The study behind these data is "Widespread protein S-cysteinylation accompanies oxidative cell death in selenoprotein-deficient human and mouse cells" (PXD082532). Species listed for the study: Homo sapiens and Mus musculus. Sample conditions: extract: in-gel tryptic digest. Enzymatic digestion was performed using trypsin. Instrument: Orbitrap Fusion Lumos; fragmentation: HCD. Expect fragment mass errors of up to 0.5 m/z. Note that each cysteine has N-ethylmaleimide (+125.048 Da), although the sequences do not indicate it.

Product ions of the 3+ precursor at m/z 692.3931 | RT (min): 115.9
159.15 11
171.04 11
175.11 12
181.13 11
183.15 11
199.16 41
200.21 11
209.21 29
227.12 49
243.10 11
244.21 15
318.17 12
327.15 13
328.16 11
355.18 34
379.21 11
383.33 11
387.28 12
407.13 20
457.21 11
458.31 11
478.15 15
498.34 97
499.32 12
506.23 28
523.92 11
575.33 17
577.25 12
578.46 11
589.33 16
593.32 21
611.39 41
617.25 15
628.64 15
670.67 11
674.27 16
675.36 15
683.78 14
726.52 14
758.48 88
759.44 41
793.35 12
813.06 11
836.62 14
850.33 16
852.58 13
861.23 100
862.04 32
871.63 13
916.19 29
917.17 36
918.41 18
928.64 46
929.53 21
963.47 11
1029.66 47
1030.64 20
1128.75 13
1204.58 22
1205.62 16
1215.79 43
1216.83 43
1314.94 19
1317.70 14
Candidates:
1. (ac)-IAQPGDHVSVTGIFLPILR (prob. 75%)
Measured neutral mass: 2074.157 Da
Peak annotations: 175.11 y1, 199.16 a2, 209.21 b2-H2O, 227.12 b2, 327.15 a3, 355.18 b3, 498.34 y4, 499.32 y4 isotope, 523.92 b10^2, 611.39 y5, 617.25 y17^3, 726.52 y13^2, 758.48 y6, 759.44 y6 isotope, 861.23 y16^2, 871.63 y7, 916.19 y17-H2O^2, 928.64 y8, 929.53 y8 isotope, 1029.66 y9, 1030.64 y9 isotope, 1128.75 y10, 1204.58 b12, 1205.62 b12 isotope, 1215.79 y11, 1314.94 y12, 1317.70 b13